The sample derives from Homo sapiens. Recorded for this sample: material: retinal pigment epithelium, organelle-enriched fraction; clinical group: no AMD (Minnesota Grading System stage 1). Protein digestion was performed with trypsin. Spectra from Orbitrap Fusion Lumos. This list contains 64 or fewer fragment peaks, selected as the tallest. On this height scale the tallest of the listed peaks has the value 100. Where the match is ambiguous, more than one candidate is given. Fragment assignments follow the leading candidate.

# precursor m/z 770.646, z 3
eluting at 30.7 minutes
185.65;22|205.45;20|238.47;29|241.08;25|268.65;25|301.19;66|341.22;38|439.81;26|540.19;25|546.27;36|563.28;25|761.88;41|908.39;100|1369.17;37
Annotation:
y5	563.28
y8	908.39
Sequence: VEEEQEADEEDVSEEEAESK
Posterior probability: 60%
Other candidates: -
Measured neutral mass: 2308.916 Da